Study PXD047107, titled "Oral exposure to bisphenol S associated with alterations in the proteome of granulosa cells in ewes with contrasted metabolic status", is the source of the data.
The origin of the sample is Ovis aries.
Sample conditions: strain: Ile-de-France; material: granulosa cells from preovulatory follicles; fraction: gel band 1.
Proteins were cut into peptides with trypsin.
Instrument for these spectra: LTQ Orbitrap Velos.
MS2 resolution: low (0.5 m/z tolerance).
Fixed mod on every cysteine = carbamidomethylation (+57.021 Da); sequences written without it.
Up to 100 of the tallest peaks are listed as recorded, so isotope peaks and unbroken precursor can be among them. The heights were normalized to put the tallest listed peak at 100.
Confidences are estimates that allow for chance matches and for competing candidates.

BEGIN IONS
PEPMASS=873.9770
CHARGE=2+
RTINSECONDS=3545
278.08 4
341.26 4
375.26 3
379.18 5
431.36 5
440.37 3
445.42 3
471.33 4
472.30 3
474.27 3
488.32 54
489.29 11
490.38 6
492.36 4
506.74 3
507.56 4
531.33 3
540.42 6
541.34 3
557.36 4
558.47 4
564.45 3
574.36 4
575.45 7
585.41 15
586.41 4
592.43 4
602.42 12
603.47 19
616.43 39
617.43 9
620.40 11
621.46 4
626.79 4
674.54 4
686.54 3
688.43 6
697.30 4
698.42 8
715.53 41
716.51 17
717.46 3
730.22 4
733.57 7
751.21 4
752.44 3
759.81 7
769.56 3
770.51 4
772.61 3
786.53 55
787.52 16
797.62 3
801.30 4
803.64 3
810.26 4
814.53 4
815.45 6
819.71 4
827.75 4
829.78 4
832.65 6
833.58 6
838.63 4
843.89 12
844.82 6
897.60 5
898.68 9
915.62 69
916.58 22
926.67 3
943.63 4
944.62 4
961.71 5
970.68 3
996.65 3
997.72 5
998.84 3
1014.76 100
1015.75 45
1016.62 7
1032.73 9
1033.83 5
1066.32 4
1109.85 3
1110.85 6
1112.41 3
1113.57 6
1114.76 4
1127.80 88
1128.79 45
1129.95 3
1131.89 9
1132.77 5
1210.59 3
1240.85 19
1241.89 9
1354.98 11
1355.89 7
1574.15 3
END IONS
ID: GATYNIIVEAVKGQQR
How sure: 99%
Lower-ranked matches: none found
Share of listed intensity explained: 73%
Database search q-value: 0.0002
Precursor neutral mass: 1745.939 Da
Order not shown by the fragments: G1-Y4, Q14-R16
Annotated peaks: b4-H2O (375.26) | y3 (431.36) | y4-NH3 (471.33) | y4 (488.32) | y10^2 (564.45) | a6 (592.43) | b6-H2O (602.42) | b6-NH3 (603.47) | y5 (616.43) | y5 iso1 (617.43) | b6 (620.40) | b6 iso1 (621.46) | y6 (715.53) | b7 (733.57) | y7-NH3 (769.56) | y7 (786.53) | y7 iso1 (787.52) | b8-H2O (814.53) | b8-NH3 (815.45) | b8 (832.65) | y8-H2O (897.60) | y8 (915.62) | y8 iso1 (916.58) | b9-H2O (943.63) | b9-NH3 (944.62) | b9 (961.71) | y9-H2O (996.65) | y9-NH3 (997.72) | y9-NH3 iso1 (998.84) | y9 (1014.76) | y9 iso1 (1015.75) | b10 (1032.73) | b10 iso1 (1033.83) | y10 (1127.80) | y10 iso1 (1128.79) | b11 (1131.89) | b11 iso1 (1132.77) | y11 (1240.85) | y11 iso1 (1241.89) | y12 (1354.98) | y12 iso1 (1355.89)